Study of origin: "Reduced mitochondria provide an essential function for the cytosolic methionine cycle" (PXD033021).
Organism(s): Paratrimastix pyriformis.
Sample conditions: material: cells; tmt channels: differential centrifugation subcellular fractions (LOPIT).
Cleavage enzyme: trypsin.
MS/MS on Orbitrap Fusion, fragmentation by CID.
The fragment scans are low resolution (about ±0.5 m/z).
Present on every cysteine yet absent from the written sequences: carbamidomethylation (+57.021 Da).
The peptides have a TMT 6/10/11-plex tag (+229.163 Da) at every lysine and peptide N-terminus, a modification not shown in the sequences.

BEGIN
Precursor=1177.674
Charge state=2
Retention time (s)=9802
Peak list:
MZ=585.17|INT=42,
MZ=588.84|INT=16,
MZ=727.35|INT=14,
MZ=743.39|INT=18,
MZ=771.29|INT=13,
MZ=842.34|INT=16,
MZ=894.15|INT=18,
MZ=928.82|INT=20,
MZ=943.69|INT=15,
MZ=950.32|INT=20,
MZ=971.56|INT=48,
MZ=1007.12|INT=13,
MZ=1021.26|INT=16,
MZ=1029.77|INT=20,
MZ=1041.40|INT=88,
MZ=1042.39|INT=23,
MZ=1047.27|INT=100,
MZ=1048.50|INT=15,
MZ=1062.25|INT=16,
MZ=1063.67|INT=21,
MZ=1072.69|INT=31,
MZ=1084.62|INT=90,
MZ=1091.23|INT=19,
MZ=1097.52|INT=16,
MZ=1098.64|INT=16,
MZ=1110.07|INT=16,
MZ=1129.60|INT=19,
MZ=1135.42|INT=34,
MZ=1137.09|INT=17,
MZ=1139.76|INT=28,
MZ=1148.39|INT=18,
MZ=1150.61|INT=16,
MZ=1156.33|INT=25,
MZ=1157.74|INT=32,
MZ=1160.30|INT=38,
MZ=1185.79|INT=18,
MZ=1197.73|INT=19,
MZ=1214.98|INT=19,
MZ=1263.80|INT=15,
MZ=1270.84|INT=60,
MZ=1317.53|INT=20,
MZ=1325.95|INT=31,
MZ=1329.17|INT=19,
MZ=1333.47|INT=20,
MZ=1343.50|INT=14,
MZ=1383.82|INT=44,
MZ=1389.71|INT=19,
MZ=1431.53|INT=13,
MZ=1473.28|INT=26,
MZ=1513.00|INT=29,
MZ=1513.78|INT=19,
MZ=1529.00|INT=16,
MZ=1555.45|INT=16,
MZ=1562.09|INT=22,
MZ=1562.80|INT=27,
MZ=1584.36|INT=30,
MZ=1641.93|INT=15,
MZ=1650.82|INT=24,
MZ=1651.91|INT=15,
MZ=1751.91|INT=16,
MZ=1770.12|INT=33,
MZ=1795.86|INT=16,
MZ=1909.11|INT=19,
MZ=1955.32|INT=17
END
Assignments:
| m/z | ion |
|---|---|
| 928.82 | y8+ |
| 1029.77 | y9+ +T |
| 1157.74 | y10+ +Q |
| 1270.84 | y11+ +L |
| 1383.82 | y12+ +I |
| 1513.00 | y13+ +E |
| 1770.12 | y15+ +WA |
| 1955.32 | y17+ +GQ |
| 585.17 | b4+ |
| 771.29 | b5+ +W |
| 842.34 | b6+ +A |
| 971.56 | b7+ +E |
| 1084.62 | b8+ +I |
| 1197.73 | b9+ +L |
| 1325.95 | b10+ +Q |
| 1909.11 | b15+ |
| 1139.76 | y10-H2O+ |
| 743.39 | a5+ |
| 943.69 | a7+ |
Interpretation: GLGQWAEILQTQQLITGLR (0.99)
Elemental formula: C103[13C]4H177N28[15N]O30
Explained intensity: 37%
Bonds covered: 10 of 18
Protein: Uncharacterized protein (PAPYR_7772, A0ABQ8UHE5)
Position in protein: 1227-1245
Protein's organism: Paratrimastix pyriformis
Observed mass: 2353.333 Da